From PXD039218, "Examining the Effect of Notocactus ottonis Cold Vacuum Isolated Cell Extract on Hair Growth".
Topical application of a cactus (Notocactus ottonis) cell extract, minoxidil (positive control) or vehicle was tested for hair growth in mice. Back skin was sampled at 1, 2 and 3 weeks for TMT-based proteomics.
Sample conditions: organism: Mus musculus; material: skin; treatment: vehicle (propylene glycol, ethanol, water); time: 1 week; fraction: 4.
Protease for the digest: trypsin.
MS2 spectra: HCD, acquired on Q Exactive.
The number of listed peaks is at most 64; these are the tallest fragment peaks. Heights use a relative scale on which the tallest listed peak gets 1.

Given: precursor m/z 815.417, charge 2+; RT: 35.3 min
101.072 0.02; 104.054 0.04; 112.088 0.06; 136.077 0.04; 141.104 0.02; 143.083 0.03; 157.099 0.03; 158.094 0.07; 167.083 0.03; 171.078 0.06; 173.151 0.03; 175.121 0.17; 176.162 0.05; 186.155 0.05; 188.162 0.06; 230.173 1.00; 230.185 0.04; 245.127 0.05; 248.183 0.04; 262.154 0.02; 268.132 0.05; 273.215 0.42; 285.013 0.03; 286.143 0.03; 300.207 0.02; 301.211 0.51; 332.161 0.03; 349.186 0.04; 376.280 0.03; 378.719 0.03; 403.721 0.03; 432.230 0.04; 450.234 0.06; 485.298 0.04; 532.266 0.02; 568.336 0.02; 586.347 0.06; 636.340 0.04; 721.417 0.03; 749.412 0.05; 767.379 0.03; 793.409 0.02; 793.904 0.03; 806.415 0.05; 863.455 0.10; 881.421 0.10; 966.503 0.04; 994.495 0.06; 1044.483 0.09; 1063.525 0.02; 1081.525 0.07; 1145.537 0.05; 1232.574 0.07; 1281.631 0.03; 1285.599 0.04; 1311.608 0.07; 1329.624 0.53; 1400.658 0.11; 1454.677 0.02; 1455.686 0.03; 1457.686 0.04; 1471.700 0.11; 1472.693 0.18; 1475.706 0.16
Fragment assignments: 175.121 (y_1) | 262.154 (y_2) | 349.186 (y_3) | 450.234 (y_4) | 636.340 (y_6) | 767.379 (y_7) | 881.421 (y_9) | 1044.483 (y_10) | 1145.537 (y_11) | 1232.574 (y_12) | 1329.624 (y_13) | 301.211 (b_1) | 485.298 (b_3) | 586.347 (b_4) | 749.412 (b_5) | 863.455 (b_7) | 994.495 (b_8) | 1081.525 (b_9) | 1281.631 (b_11) | 158.094 (y_1-17) | 245.127 (y_2-17) | 332.161 (y_3-17) | 432.230 (y_4-18) | 1311.608 (y_13-18) | 568.336 (b_4-18) | 1063.525 (b_9-18) | 273.215 (a_1) | 721.417 (a_5) | 966.503 (a_8) | 806.415 (parent-18^2+) | 268.132 (internal-PST-18) | 286.143 (internal-PST) | 104.054 (M immonium) | 112.088 (R-17 immonium) | 136.077 (Y immonium) | 230.173 (intact tag)
Match: [TMT6plex]-APSTYGGMSVTSSR - 0.99
Chemical formula: C65[13C]4H113N18[15N]O24S | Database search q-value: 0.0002 | Protein match: Keratin, type I cytoskeletal 14 (Krt14, Q61781) | Precursor neutral mass: 1628.819 Da | Order not shown by the fragments: none